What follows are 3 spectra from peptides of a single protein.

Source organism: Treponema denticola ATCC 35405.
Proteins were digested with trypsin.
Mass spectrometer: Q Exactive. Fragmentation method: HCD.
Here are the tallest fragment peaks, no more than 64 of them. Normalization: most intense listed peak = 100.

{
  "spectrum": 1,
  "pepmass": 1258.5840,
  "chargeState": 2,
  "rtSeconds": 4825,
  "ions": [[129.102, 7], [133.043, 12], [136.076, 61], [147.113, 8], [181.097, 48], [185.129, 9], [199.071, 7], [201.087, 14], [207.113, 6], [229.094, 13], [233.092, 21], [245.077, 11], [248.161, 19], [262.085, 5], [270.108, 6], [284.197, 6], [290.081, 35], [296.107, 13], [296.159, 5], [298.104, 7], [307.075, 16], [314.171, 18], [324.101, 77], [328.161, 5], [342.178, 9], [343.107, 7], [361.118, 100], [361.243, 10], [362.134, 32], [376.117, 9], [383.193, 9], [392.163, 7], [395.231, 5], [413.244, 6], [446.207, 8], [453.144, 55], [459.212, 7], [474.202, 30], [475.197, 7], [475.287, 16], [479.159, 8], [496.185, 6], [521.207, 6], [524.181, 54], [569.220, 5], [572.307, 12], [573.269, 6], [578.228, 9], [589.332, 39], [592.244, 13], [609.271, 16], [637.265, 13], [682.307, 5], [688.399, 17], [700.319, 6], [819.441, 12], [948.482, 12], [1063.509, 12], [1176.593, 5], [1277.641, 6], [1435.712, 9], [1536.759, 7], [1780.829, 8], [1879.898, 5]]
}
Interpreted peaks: y1-H2O 129.102 | imm C(cam) 133.043 | imm Y 136.076 | y1 147.113 | internal AL 185.129 | internal EA 201.087 | internal NN 229.094 | internal DE 245.077 | y2 248.161 | internal C(cam)E-CO 262.085 | internal ALV 284.197 | internal C(cam)E 290.081 | a2 296.107 | internal EAL-H2O 296.159 | internal EAL 314.171 | b2 324.101 | internal VNN 328.161 | internal NNL 342.178 | internal C(cam)EA-H2O 343.107 | internal C(cam)EA 361.118 | y3 361.243 | internal DEM 376.117 | b3 453.144 | internal TIDE 459.212 | internal C(cam)EAL 474.202 | y4 475.287 | a4 496.185 | b4 524.181 | y5-NH3 572.307 | y5 589.332 | a5 609.271 | b5 637.265 | y6 688.399 | y7 819.441 | y8 948.482 | y9 1063.509 | y10 1176.593 | y11 1277.641 | y13 1435.712 | y14 1536.759 | y16 1780.829 | y17 1879.898
First choice: YC(cam)EALVDETGTTIDEMVNNLTK
Assignment confidence: 99%

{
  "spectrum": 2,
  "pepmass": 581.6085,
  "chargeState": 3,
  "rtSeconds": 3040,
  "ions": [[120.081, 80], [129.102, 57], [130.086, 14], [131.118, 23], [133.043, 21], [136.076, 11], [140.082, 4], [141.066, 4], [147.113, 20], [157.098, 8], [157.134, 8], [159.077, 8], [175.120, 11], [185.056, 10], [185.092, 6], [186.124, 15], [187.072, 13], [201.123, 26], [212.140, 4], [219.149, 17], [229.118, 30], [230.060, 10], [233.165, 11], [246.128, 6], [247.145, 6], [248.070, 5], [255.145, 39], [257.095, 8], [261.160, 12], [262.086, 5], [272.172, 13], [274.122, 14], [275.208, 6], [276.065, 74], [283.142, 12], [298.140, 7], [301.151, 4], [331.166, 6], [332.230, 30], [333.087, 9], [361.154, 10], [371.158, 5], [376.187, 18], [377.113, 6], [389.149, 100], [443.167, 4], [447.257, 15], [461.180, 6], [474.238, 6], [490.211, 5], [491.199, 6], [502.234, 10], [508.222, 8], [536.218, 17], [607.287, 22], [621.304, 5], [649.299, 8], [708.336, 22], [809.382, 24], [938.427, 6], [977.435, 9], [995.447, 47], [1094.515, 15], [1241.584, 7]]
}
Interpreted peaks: imm F 120.081 | y1-H2O 129.102 | y1-NH3 130.086 | imm C(cam) 133.043 | y1 147.113 | internal VG 157.098 | internal GE-CO 159.077 | internal GK 186.124 | internal GE 187.072 | internal DL-CO 201.123 | internal FV-CO 219.149 | internal DL 229.118 | internal LF-CO 233.165 | a2 246.128 | internal FV 247.145 | internal C(cam)D-CO 248.070 | internal LF 261.160 | internal TC(cam) 262.086 | b2 274.122 | y2 275.208 | internal C(cam)D 276.065 | internal DGK 301.151 | y3 332.230 | internal C(cam)DG 333.087 | a3 361.154 | internal DLF 376.187 | internal TC(cam)D 377.113 | b3 389.149 | y4 447.257 | internal C(cam)DGK 461.180 | a4 474.238 | b4 502.234 | internal C(cam)DLF 536.218 | y5 607.287 | a5 621.304 | b5 649.299 | y6 708.336 | y7 809.382 | y8 938.427 | y9-H2O 977.435 | y9 995.447 | y10 1094.515 | y11 1241.584
First choice: IC(cam)DLFVGETTC(cam)DGKK
Assignment confidence: 99%

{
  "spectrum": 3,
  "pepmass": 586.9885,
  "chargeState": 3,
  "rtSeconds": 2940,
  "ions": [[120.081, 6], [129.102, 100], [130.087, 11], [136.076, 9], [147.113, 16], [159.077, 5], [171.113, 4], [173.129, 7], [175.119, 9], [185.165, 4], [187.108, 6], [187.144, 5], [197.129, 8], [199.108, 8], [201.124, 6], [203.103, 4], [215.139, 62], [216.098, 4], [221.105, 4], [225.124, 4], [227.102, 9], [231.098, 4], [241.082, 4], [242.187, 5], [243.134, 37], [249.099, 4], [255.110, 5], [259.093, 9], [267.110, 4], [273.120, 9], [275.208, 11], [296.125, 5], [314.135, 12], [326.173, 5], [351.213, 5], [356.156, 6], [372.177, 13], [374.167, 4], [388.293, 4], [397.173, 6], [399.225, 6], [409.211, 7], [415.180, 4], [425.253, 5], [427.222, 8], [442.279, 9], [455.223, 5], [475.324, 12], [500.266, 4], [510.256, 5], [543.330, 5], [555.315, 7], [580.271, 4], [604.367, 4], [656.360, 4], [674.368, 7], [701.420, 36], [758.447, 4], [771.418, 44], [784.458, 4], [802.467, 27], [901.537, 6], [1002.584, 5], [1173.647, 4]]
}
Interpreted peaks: y1-H2O 129.102 | y1-NH3 130.087 | y1 147.113 | a2 215.139 | b2-H2O 225.124 | b2 243.134 | internal TGN-H2O 255.110 | internal TGN 273.120 | y2 275.208 | internal PES-H2O 296.125 | internal PES 314.135 | y6^2+ 351.213 | b3 372.177 | internal TGNT 374.167 | y3 388.293 | internal TVTP 399.225 | internal TPES 415.180 | internal VTPE 427.222 | y4 475.324 | internal PESLK 555.315 | y5 604.367 | y6 701.420 | y7-H2O 784.458 | y7 802.467 | y8 901.537 | y9 1002.584 | y11 1173.647
First choice: LEELTGNTVTPESLKK
Assignment confidence: 99%

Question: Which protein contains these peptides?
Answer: (R)-2-hydroxyglutaryl-CoA dehydratase, beta subunit, putative (TDE_0389, Q73QQ4).

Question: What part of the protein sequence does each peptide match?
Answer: ICDLFVGETTCDGKK (122-136), LEELTGNTVTPESLKK (176-191), YCEALVDETGTTIDEMVNNLTK (302-323).

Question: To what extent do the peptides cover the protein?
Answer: The covered part amounts to 53 of 412 residues (13%).